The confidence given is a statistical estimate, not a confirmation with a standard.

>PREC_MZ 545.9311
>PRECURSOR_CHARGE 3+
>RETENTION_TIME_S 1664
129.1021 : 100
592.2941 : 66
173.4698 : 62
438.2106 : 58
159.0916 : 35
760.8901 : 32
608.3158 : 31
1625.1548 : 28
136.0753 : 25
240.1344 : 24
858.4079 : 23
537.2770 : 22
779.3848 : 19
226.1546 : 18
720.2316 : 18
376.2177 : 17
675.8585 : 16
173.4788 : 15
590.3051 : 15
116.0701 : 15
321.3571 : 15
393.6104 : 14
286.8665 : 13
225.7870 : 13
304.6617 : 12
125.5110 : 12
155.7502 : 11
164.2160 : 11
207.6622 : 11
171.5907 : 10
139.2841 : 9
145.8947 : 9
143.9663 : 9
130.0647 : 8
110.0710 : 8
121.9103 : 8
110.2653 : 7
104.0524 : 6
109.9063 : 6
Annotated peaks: {"Imm-H": 110.0710, "Imm-Y": 136.0753, "Imm-W": 159.0916, "b6++": 304.6617, "y4": 376.2177, "b4": 438.2106, "b5": 537.2770, "b6-H2O": 590.3051, "y6": 592.2941, "b6": 608.3158, "b8": 858.4079}
Top candidate: KGDHVAYSWSEKAGT
Certainty: 0.90
Chemical formula: C72H106N20O24
Precursor error: +1.6 ppm
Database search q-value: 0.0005
Organism: Homo sapiens
Order taken from the database: K1-H4, Y7-S8, S10-E11, K12-T15

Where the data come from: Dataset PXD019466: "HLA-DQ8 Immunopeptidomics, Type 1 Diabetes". Sample organism: Homo sapiens. Recorded for this sample: material: B lymphoblastoid cells (EBV-transformed), HLA-DQ8 immunopurified peptides; extract: anti-HLA-DQ immunoaffinity, acid elution. Sample preparation did not include digestion with a protease. Source instrument: Orbitrap Fusion.